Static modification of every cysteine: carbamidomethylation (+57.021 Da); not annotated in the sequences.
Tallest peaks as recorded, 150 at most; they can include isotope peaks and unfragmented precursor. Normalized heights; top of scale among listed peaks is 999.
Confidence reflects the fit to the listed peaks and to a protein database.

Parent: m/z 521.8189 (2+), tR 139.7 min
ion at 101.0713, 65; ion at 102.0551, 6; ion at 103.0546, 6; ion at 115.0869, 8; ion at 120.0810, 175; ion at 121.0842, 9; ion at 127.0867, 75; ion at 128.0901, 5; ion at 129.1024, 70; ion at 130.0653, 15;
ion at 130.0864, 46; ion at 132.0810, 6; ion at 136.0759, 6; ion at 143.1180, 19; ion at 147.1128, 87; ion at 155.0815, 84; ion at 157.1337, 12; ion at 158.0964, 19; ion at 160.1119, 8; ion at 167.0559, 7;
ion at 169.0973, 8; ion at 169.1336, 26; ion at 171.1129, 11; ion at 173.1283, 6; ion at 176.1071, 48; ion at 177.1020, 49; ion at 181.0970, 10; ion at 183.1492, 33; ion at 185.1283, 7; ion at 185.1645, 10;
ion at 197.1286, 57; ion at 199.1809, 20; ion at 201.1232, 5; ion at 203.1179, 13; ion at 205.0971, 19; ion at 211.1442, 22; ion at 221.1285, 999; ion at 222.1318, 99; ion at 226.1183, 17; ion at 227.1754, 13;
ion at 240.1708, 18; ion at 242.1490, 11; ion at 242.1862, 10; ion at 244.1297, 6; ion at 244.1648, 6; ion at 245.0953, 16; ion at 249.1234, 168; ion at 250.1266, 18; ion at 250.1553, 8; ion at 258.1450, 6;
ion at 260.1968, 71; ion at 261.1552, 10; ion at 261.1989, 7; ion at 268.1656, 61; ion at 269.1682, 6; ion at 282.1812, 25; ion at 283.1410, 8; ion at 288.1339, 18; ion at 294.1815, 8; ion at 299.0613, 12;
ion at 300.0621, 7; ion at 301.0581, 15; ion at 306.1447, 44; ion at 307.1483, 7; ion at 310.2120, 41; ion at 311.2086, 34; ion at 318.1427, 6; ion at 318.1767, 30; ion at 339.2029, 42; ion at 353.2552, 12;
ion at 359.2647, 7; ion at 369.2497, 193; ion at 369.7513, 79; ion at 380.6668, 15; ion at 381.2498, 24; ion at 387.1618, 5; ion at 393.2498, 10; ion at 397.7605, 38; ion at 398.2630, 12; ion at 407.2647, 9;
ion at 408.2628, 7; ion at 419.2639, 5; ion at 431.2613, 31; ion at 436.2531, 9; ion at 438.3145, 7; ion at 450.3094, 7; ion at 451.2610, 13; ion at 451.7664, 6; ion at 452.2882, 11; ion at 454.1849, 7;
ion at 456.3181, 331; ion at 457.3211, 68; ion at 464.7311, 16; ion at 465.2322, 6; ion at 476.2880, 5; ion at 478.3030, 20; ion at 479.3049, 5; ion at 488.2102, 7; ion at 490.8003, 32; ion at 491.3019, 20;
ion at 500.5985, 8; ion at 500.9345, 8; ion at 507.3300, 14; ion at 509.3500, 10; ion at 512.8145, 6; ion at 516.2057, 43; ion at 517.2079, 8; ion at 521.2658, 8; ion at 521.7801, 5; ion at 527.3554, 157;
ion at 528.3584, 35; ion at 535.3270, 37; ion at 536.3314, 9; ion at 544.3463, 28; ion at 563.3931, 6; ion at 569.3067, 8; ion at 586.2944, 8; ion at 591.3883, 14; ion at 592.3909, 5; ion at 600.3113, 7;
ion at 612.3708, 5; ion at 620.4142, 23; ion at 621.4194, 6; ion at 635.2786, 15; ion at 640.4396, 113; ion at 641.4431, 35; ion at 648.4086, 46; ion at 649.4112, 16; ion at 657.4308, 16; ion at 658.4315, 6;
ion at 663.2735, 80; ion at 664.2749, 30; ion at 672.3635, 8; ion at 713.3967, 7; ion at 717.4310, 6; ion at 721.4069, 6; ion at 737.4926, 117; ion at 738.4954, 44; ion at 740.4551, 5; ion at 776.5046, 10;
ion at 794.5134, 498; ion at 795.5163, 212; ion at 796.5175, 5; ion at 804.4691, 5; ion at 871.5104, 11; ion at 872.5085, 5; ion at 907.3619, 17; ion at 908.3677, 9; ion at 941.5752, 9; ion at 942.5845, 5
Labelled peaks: 147.1128 [y1]; 260.1968 [y2]; 359.2647 [y3]; 456.3181 [y4]; 527.3554 [y5]; 640.4396 [y6]; 737.4926 [y7]; 369.2497 [y7(2+)]; 794.5134 [y8]; 397.7605 [y8(2+)]; 941.5752 [y9]; 249.1234 [b2]; 306.1447 [b3]; 129.1024 [y1-H2O]; 130.0864 [y1-NH3]; 242.1862 [y2-H2O]; 288.1339 [b3-H2O]; 569.3067 [b6-H2O]; 221.1285 [a2]; 512.8145 [parent-H2O(2+)]; 127.0867 [int GP-CO]; 155.0815 [int GP]; 157.1337 [int LA-CO]; 169.0973 [int AP]; 169.1336 [int PV-CO]; 177.1020 [int FG-CO]; 183.1492 [int PL-CO]; 185.1283 [int LA]; 197.1286 [int PV]; 205.0971 [int FG]; 211.1442 [int PL]; 268.1656 [int GPL]; 282.1812 [int PLA]; 310.2120 [int PVI]; 339.2029 [int GPLA]; 381.2498 [int LAPV]; 478.3030 [int PLAPV]; 591.3883 [int PLAPVI]; 120.0810 [immonium F]; 121.0842 [immonium F iso1]; 128.0901 [int GP-CO iso1]; 222.1318 [a2 iso1]; 250.1266 [b2 iso1]; 261.1989 [y2 iso1]; 269.1682 [int GPL iso1]; 307.1483 [b3 iso1]; 369.7513 [y7(2+) iso1]; 398.2630 [y8(2+) iso1]; 457.3211 [y4 iso1]; 479.3049 [int PLAPV iso1]; 528.3584 [y5 iso1]; 592.3909 [int PLAPVI iso1]; 641.4431 [y6 iso1]; 738.4954 [y7 iso1]; 795.5163 [y8 iso1]; 796.5175 [y8 iso2]; 942.5845 [y9 iso1]
Matches:
* TFGPLAPVIK (99%)
Elemental formula: C51H83N11O12; Monoisotopic mass: 1041.6223 Da; Precursor error: +0.9 ppm; Matched intensity: 77%; Protein: Succinate-semialdehyde dehydrogenase, mitochondrial (ALDH5A1, P51649); Residues whose order the peaks leave open: none

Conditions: Sample organism: Homo sapiens. The peptide ions were fragmented by HCD.